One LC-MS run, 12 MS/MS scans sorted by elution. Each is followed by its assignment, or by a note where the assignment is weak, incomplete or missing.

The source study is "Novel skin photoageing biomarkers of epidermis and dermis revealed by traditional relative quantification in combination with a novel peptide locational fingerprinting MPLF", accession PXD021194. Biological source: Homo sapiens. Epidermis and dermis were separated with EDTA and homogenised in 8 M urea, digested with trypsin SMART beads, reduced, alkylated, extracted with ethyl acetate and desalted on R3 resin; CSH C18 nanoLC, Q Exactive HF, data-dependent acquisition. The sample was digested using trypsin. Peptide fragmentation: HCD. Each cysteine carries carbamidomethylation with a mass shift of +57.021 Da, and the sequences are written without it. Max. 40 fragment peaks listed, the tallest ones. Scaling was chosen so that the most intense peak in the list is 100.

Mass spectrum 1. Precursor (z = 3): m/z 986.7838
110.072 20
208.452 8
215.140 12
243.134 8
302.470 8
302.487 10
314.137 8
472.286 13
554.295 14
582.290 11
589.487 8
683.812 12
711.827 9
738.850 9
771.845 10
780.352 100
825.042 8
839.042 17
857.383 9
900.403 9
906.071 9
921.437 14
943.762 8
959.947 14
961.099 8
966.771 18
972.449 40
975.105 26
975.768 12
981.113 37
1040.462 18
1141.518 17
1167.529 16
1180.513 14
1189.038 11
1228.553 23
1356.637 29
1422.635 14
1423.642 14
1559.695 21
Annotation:
y9+	921.44
y11+ +GY	1141.52
y12+ +S	1228.55
y14+ +GH	1422.64
y14++	711.83
y15+ +H	1559.70
y15++	780.35
y23++	1189.04
y26+++ +TTH	906.07
b2+ +LE	243.13
b5+ +TTH	582.29
y15-NH3++	771.85
y23-NH3++	1180.51
b16-NH3++	857.38
b17-H2O++	900.40
a2+	215.14
a5+	554.30
precursor-NH3+++	981.11
immonium H	110.07
y14+ M+1	1423.64
Peptide: LETTHGQ[+0.9840]TGDTTRHGHSGYGQSTQTGSR [likely]; or LETTHGQTGDTTRHGHSGYGQSTQTGSR selected as M+1 [unlikely]
Deamidation and a 13C precursor both add about 1 Da.
Protein match: Filaggrin-2 (FLG2, Q5D862); Organism: Homo sapiens; Observed mass: 2957.330 Da

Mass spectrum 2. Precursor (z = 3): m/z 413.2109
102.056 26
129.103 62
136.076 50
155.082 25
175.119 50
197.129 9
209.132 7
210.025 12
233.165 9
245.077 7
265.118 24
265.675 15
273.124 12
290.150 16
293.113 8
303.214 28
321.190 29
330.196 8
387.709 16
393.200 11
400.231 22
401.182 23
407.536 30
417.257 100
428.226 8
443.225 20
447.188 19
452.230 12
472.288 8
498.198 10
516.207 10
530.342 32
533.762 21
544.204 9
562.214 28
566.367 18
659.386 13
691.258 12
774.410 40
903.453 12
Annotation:
y1+ +R	175.12
y2+ +K	303.21
y3+ +N	417.26
y3++	209.13
y4+ +I	530.34
y4++	265.68
y5+ +E	659.39
y5++	330.20
y6+ +D	774.41
y6++	387.71
y7+ +E	903.45
y7++	452.23
y8++ +Y	533.76
y3-NH3+	400.23
y5-H2O++	321.19
y7-H2O++	443.23
b3-NH3+	447.19
b4-NH3+	562.21
b5-NH3+	691.26
precursor-NH3+++	407.54
int. ED	245.08
int. YE-CO	265.12
int. YE	293.11
immonium E	102.06
immonium Y	136.08
Peptide: [+43.0058]-KYEDEINKR [probable]
Bonds covered: 8 of 8; Observed mass: 1236.611 Da; Order taken from the database: none

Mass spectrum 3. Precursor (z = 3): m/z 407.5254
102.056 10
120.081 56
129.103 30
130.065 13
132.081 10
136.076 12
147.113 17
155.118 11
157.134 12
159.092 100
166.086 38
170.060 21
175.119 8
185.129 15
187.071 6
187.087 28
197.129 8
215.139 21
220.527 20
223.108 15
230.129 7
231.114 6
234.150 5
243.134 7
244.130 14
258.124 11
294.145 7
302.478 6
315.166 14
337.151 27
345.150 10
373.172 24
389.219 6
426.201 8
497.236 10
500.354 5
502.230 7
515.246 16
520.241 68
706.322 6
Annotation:
y1+ +K	147.11
y3+ +N[-17.0265]E	373.17
y3++	187.09
y4+ +F	520.24
y5+ +W	706.32
b2+ +KD	244.13
b3+ +A	315.17
b5+ +EA	515.25
b5++	258.12
y1-H2O+	129.10
y4-H2O+	502.23
y5-NH3++	345.15
b4-H2O+	426.20
b5-H2O+	497.24
int. DA	187.07
immonium E	102.06
immonium F	120.08
immonium W	159.09
Peptide: KDAEAWFN[-17.0265]EK [likely]
Observed mass: 1219.554 Da

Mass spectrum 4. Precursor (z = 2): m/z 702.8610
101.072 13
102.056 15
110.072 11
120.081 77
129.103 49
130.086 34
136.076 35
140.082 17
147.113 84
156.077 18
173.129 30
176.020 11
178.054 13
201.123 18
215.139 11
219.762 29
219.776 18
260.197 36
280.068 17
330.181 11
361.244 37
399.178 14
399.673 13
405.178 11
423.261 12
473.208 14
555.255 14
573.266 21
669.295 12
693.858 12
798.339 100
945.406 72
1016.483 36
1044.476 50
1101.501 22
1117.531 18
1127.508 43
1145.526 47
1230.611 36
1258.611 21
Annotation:
y1+ +K	147.11
y2+ +I	260.20
y3+ +T	361.24
b5+	555.26
b6+ +N	669.30
b7+ +E	798.34
b7++	399.67
b8+ +F	945.41
b8++	473.21
b9+ +V	1044.48
b10+ +T	1145.53
b10++	573.27
b11+ +I	1258.61
y1-H2O+	129.10
y1-NH3+	130.09
y11-H2O+	1230.61
b10-H2O+	1127.51
a9+	1016.48
a10+	1117.53
precursor-H2O++	693.86
int. VT-CO	173.13
int. VT	201.12
int. TI	215.14
immonium E	102.06
immonium F	120.08
Peptide: RTN[-17.0265]AENEFVTIK [likely]
Observed mass: 1403.707 Da

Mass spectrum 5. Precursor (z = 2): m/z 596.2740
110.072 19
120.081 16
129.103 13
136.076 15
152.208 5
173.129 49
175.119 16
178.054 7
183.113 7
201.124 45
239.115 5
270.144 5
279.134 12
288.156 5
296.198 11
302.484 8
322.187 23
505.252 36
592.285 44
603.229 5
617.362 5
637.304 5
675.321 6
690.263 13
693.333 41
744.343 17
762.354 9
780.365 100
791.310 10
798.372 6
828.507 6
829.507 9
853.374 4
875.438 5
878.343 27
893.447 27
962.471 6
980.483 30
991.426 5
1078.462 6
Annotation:
y1+ +R	175.12
y2+ +F	322.19
y5+ +GGS[+79.9663]	603.23
y6+ +S	690.26
y7+ +T	791.31
y8+ +S	878.34
y9+ +I	991.43
y10+ +S	1078.46
b2+ +IS	201.12
y5-H3PO4+	505.25
y6-H3PO4+	592.29
y7-H3PO4+	693.33
y8-H3PO4+	780.37
y9-H3PO4+	893.45
y10-H3PO4+	980.48
b2-H2O+	183.11
b3-H2O+	296.20
a2+	173.13
int. SIS-H2O	270.14
int. SIS	288.16
immonium F	120.08
Peptide: ISISTSGGS[+79.9663]FR [confident]
Bonds covered: 8 of 10; Protein match: Keratin, type II cytoskeletal 5 (KRT5, P13647); Organism: Homo sapiens; Observed mass: 1190.533 Da; Order taken from the database: G7-S9

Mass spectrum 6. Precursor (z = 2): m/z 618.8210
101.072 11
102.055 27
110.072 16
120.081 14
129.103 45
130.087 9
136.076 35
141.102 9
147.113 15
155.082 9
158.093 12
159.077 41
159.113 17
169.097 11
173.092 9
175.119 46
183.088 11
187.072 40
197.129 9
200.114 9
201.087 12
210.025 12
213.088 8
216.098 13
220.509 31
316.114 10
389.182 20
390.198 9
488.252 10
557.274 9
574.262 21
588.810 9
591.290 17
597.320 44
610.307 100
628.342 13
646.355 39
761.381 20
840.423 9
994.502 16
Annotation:
y1+ +R	175.12
y6+	646.36
b1+ +[+43.0058]-R	200.11
b4+ +YLD	591.29
y1-NH3+	158.09
y6-H2O+	628.34
b4-NH3+	574.26
precursor-NH3++	610.31
immonium E	102.06
immonium Y	136.08
Peptide: [+43.0058]-RYLDGLTAER [possible]
Observed mass: 1235.627 Da

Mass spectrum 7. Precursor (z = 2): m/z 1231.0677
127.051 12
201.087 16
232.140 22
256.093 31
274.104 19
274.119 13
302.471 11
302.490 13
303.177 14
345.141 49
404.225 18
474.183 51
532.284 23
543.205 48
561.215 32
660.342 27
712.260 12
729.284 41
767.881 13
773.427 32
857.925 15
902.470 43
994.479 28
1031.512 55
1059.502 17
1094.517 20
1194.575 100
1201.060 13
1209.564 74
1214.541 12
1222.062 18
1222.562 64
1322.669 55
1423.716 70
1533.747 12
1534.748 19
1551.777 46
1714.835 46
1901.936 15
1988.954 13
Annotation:
y2+ +GR	232.14
y3+ +A	303.18
y4+ +T	404.23
y5+ +Q	532.28
y6+ +Q	660.34
y7+ +L	773.43
y8+ +E	902.47
y9+ +E	1031.51
y10+ +Y	1194.58
y11+ +K	1322.67
y12+ +T	1423.72
y13+ +Q	1551.78
y14+ +Y	1714.84
y14++	857.93
y16++ +SW	994.48
y18++ +AE	1094.52
b2+ +[+43.0058]-TE	274.10
b3+ +A	345.14
b4+ +E	474.18
b5+ +S	561.22
y13-NH3+	1534.75
y13-NH3++	767.88
b2-H2O+	256.09
b5-H2O+	543.21
b6-H2O+	729.28
precursor-H2O++	1222.06
precursor-NH3++	1222.56
int. EA	201.09
int. SW	274.12
Peptide: [+43.0058]-TEAESWYQTKYEELQQTAGR [probable]
Bonds covered: 17 of 19; Protein match: Keratin, type II cytoskeletal 5 (KRT5, P13647); Organism: Homo sapiens; Observed mass: 2460.121 Da; Order taken from the database: T1-E2, G19-R20

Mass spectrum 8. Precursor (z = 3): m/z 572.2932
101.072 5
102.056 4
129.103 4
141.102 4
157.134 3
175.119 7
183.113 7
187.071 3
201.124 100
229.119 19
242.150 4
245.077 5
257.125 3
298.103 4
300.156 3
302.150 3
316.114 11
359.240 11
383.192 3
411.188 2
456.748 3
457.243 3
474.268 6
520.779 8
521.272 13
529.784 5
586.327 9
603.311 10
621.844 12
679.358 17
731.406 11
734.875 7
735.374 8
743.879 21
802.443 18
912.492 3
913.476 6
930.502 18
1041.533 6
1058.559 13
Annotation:
y1+ +R	175.12
y3+ +LA	359.24
y4+ +D	474.27
y5+ +E	603.31
y6+ +K	731.41
y7+ +A	802.44
y8+ +Q	930.50
y9+ +Q	1058.56
y9++	529.78
y10++ +L	586.33
y11++ +A	621.84
y12++ +D	679.36
y13++ +E	743.88
b2+ +DL	229.12
y4-NH3+	457.24
y8-H2O+	912.49
y8-NH3+	913.48
y8-H2O++	456.75
y9-NH3+	1041.53
y9-H2O++	520.78
y9-NH3++	521.27
y13-H2O++	734.88
a2+	201.12
int. DA	187.07
int. LQ	242.15
int. ED	245.08
int. QQ	257.13
int. EDA-H2O	298.10
int. DAL	300.16
int. EDA	316.11
immonium Q	101.07
immonium E	102.06
y13-H2O++ M+1	735.37
Peptide: DLEDALQQAKEDLAR [confident]
Bonds covered: 12 of 14; Protein match: Keratin, type II cytoskeletal 1 (KRT1, P04264); Organism: Homo sapiens; Observed mass: 1713.858 Da; Order taken from the database: D1-L2, L13-A14

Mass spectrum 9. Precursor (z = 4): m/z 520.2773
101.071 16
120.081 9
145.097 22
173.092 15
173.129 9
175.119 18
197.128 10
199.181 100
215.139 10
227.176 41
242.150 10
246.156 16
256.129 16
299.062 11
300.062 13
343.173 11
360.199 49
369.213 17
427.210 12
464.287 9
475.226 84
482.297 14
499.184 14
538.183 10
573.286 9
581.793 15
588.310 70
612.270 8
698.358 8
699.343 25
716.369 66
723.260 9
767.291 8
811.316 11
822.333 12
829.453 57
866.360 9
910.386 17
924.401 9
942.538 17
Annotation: nothing assigned
Peptide: unknown
Observed mass: 2077.080 Da

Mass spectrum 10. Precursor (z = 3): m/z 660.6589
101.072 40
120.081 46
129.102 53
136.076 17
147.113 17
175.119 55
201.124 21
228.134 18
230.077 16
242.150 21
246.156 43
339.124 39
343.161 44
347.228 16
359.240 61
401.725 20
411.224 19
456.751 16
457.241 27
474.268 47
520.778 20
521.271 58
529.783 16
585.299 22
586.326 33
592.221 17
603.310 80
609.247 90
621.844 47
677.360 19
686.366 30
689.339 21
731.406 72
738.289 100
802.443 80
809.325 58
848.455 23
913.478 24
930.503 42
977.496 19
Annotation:
y1+ +R	175.12
y2+ +A	246.16
y3+ +L	359.24
y4+ +D	474.27
y5+ +E	603.31
y6+ +K	731.41
y7+ +A	802.44
y7++	401.73
y8+ +Q	930.50
y9++ +Q	529.78
y10++ +L	586.33
y11++ +A	621.84
y12++ +E	686.37
b2+ +LN	228.13
b3+ +D	343.16
b5+ +LE[+23.9581]	609.25
b6+ +E	738.29
b7+ +A	809.33
b12++	689.34
y4-NH3+	457.24
y5-H2O+	585.30
y8-NH3+	913.48
y8-H2O++	456.75
y9-H2O++	520.78
y9-NH3++	521.27
y12-H2O++	677.36
b5-NH3+	592.22
int. ND	230.08
int. LQ	242.15
immonium Q	101.07
Peptide: LNDLEEALQQAKEDLAR with an aluminium ion in place of three protons (+23.958 Da) (unlocalised) [probable]
Protein match: Keratin, type II cytoskeletal 2 epidermal (KRT2, P35908); Organism: Homo sapiens; Observed mass: 1978.955 Da

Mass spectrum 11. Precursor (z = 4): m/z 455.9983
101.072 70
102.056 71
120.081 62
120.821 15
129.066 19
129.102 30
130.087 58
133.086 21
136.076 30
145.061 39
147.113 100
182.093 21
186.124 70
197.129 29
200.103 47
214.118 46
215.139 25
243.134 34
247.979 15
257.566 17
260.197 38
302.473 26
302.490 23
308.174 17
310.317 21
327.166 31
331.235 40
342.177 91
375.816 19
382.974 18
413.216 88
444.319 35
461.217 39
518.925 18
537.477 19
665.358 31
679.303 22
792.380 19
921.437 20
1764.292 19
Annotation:
y1+ +K	147.11
y2+ +L	260.20
y3+ +A	331.24
y4+ +L	444.32
b2+ +NV	214.12
b3+ +Q	342.18
b4+ +A	413.22
b6+ +LE[+23.9581]	679.30
b7+ +I	792.38
b8+ +E	921.44
y1-H2O+	129.10
y1-NH3+	130.09
a2+	186.12
int. QA	200.10
int. IE-CO	215.14
int. IE	243.13
immonium Q	101.07
immonium E	102.06
Peptide: NVQALEIELQSQLALK with an aluminium ion in place of three protons (+23.958 Da) (unlocalised) [probable]
Protein match: Keratin, type I cytoskeletal 10 (KRT10, P13645); Organism: Homo sapiens; Observed mass: 1819.964 Da

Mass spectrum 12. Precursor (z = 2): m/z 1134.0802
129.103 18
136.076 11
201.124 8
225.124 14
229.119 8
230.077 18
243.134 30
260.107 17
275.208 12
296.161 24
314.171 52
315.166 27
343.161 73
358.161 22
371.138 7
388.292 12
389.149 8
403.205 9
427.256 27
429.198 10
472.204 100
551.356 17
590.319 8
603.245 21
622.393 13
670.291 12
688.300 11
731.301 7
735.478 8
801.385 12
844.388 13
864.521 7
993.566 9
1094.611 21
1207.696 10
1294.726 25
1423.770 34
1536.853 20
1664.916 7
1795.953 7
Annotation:
y2+ +KK	275.21
y3+ +L	388.29
y4+ +Y	551.36
y5+ +A	622.39
y6+ +L	735.48
y7+ +E	864.52
y8+ +E	993.57
y9+ +T	1094.61
y10+ +L	1207.70
y11+ +S	1294.73
y12+ +E	1423.77
y13+ +I	1536.85
y14+ +Q	1664.92
y15+ +M	1795.95
b2+ +[+43.0058]-AD	230.08
b3+ +L	343.16
b4+ +E	472.20
b5+ +M	603.25
b6+ +Q	731.30
b7+ +I	844.39
y1-H2O+	129.10
a3+	315.17
int. SL	201.12
int. LE-H2O	225.12
int. DL	229.12
int. LE	243.13
int. MQ	260.11
int. ELA-H2O	296.16
int. ELA	314.17
int. DLE	358.16
int. EMQ-H2O	371.14
int. EMQ	389.15
immonium Y	136.08
Peptide: [+43.0058]-ADLEMQIESLTEELAYLKK [probable]
Bonds covered: 16 of 18; Protein match: Keratin, type I cytoskeletal 10 (KRT10, P13645); Organism: Homo sapiens; Observed mass: 2266.146 Da; Order taken from the database: A1-D2